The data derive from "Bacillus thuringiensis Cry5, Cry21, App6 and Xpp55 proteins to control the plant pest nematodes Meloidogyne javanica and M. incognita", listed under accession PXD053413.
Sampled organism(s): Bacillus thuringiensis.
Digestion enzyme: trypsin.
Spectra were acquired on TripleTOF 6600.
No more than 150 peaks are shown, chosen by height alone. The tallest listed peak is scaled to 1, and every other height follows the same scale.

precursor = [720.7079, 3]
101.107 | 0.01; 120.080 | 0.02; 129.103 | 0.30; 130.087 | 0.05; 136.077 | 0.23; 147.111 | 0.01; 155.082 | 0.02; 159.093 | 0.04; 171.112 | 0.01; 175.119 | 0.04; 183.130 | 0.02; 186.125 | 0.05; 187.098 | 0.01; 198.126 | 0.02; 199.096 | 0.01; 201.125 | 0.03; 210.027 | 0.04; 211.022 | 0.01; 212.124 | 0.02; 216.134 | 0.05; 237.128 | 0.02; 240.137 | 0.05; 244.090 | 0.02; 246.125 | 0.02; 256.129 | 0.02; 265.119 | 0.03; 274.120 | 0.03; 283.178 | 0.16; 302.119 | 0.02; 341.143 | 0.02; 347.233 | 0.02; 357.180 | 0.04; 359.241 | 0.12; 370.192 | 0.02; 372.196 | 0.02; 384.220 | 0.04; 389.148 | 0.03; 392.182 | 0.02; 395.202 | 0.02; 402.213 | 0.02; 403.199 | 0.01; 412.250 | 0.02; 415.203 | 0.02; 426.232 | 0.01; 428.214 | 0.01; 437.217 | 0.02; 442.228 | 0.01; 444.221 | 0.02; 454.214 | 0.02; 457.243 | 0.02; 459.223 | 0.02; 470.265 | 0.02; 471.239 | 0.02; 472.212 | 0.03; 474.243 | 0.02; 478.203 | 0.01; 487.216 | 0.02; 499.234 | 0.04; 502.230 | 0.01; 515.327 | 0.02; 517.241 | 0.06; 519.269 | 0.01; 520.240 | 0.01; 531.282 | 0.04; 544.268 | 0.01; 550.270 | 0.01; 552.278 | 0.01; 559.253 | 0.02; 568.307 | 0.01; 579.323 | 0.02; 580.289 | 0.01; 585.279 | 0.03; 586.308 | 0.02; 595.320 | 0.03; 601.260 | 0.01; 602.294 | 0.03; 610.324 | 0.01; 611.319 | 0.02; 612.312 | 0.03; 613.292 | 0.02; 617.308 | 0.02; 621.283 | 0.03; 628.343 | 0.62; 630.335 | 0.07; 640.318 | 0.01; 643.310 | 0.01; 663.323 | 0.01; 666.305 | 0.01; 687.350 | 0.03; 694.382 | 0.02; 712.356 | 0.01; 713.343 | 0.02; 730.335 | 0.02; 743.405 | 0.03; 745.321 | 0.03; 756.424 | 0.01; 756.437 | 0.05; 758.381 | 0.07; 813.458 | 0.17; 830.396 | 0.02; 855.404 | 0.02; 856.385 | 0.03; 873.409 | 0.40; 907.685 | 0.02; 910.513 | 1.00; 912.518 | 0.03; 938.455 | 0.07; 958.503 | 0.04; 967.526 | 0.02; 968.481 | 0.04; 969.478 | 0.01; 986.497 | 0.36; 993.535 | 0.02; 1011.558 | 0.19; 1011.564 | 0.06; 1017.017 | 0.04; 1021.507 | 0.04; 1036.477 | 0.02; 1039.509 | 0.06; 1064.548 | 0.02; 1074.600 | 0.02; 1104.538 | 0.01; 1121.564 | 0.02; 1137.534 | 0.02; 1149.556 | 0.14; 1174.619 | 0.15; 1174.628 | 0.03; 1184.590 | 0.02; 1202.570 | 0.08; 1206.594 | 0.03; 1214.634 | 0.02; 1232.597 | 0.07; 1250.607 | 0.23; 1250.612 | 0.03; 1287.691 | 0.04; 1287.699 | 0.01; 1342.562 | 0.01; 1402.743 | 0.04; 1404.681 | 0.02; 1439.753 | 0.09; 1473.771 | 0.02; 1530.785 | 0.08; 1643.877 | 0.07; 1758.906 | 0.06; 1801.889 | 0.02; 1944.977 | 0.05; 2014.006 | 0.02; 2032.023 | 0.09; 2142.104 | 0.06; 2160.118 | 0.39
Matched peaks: y1 = 175.119 | y3 = 359.241 | y5 = 531.282 | y6 = 628.343 | y7 = 756.437 | y8 = 813.458 | y9 = 910.513 | y10 = 1011.558 | y11 = 1174.619 | y12 = 1287.691 | y13 = 1402.743 | y14 = 1473.771 | y15 = 1530.785 | y16 = 1643.877 | y17 = 1758.906 | y18 = 1944.977 | y19 = 2032.023 | b2 = 216.134 | b3 = 402.213 | b4 = 517.241 | b5 = 630.335 | b6 = 687.350 | b7 = 758.381 | b8 = 873.409 | b9 = 986.497 | b10 = 1149.556 | b11 = 1250.607 | b13 = 1404.681 | b17 = 1801.889 | y4-NH3 = 457.243 | y6-H2O = 610.324 | y6-NH3 = 611.319 | y10-H2O = 993.535 | y19-H2O = 2014.006 | b2-H2O = 198.126 | b4-H2O = 499.234 | b5-H2O = 612.312 | b5-NH3 = 613.292 | b8-H2O = 855.404 | b8-NH3 = 856.385 | b9-H2O = 968.481 | b11-H2O = 1232.597 | a1 = 101.107 | a9 = 958.503 | a10 = 1121.564 | prec = 2160.118 | internal PG = 155.082 | internal LG = 171.112 | internal GK = 186.125 | internal SW-CO = 246.125 | internal TPG = 256.129 | internal YT = 265.119 | internal SW = 274.120 | internal PGK = 283.178 | internal DLGA = 357.180 | internal SWD = 389.148 | internal DIY = 392.182 | internal SWDL = 502.230 | internal PGKPGD = 552.278 | immonium Y = 136.077 | immonium W = 159.093 | b9-H2O iso1 = 969.478
Likeliest peptide: KSWDLGADIYTPGKPGDALR
ID confidence: confident
Molecular formula: C97H150N26O30
Precursor mass error: +0.3 ppm
Bond coverage: 17 of 19
Order taken from the database: G16-D17, A18-L19